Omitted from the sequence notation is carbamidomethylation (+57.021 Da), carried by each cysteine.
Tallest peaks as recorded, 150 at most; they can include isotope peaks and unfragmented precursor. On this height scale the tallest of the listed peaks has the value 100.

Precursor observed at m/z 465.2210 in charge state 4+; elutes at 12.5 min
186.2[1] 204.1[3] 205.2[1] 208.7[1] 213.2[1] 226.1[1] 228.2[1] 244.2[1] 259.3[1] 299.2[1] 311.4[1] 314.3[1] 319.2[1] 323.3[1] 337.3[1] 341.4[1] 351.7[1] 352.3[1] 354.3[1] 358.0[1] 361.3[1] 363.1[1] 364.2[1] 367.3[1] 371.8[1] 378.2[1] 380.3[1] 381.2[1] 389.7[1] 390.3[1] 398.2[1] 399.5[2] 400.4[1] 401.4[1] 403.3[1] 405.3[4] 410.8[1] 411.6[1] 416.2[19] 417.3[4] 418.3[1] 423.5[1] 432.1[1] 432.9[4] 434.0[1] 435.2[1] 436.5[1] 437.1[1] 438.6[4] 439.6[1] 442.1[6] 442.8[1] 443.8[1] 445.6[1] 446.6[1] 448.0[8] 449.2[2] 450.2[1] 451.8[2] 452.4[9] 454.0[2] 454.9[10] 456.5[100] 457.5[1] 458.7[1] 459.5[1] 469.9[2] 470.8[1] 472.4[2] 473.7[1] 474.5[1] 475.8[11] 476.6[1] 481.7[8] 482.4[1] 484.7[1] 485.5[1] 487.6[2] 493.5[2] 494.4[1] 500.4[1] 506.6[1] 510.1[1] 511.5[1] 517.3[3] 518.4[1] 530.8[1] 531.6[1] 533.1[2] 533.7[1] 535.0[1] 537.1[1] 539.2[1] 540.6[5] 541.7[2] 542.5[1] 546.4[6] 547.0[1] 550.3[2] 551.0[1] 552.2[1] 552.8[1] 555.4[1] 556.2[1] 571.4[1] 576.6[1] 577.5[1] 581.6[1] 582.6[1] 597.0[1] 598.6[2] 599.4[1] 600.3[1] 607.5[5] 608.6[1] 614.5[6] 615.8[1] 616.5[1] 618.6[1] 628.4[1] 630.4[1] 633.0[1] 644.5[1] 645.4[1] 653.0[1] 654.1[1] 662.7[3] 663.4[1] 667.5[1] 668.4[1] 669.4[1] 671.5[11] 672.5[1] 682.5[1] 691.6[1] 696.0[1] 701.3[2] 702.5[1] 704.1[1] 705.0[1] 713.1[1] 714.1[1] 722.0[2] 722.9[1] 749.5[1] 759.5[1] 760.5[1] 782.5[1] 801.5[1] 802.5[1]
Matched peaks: y2 at 204.1, y4 at 416.2, y5 at 517.3, b10²⁺ at 607.5, b11²⁺ at 671.5, b12³⁺ at 481.7, y12-H2O³⁺ at 454.9, b12-H2O³⁺ at 475.8, y4 iso1 at 417.3, y5 iso1 at 518.4
Match: QDHPHAHYINQTPDGK 99%
Elemental formula: C80H116N26O26
Monoisotopic mass: 1856.8554 Da
Error: -0.3 ppm
Bonds covered: 4 of 15
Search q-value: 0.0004
Protein match: Uncharacterized protein SAV1921 (SAV1921, Q99SW6)
Position in protein: 141-156
Organism: Staphylococcus aureus
Neutral mass: 1856.855 Da

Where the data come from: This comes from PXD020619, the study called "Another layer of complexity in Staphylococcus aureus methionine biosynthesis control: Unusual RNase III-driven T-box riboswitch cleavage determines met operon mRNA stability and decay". Organism of origin: Staphylococcus aureus subsp. aureus str. Newman. Cleaved with trypsin. Frag. method: CID. Low-resolution MS/MS; allow 0.5 m/z on fragment masses.